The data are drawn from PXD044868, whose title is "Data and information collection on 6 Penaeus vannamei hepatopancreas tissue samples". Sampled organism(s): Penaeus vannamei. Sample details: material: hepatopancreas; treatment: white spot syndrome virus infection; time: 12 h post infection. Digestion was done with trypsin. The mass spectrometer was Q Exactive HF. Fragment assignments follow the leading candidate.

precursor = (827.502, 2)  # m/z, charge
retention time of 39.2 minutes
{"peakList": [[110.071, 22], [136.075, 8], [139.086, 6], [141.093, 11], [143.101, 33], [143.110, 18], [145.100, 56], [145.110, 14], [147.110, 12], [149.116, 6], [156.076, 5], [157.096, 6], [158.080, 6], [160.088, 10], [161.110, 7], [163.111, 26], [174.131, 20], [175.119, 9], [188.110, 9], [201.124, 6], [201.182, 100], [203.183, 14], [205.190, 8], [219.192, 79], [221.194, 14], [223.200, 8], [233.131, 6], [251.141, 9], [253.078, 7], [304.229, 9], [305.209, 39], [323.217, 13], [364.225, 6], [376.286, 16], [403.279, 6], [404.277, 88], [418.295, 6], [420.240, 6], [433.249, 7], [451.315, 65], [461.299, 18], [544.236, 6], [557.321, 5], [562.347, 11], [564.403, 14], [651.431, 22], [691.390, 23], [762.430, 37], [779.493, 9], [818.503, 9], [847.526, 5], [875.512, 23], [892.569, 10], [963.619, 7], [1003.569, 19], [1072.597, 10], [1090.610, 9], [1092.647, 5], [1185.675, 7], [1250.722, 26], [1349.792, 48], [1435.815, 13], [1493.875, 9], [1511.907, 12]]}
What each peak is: tag ion at 305.209 | a1 at 376.286 | b1 at 404.277 | y1 at 451.315 | b2 at 461.299 | b3 at 562.347 | y2 at 564.403 | y3 at 651.431 | b4 at 691.390 | b5 at 762.430 | y4 at 779.493 | prec-H2O 2+ at 818.503 | b6 at 875.512 | y5 at 892.569 | y6 at 963.619 | b7 at 1003.569 | b8-H2O at 1072.597 | b8 at 1090.610 | y7 at 1092.647 | b9-H2O at 1185.675 | y9 at 1250.722
Suggested sequence: (itraq8)-VGTEALQSLK(itraq8)
Match confidence: 99%
Modified residues: an iTRAQ 8-plex tag on the N-terminus and an iTRAQ 8-plex tag on K10; Formula: C59[13C]14H128N18[15N]2O22; Explained intensity: 41%; Bond coverage: 9 of 9; Measured neutral mass: 1652.989 Da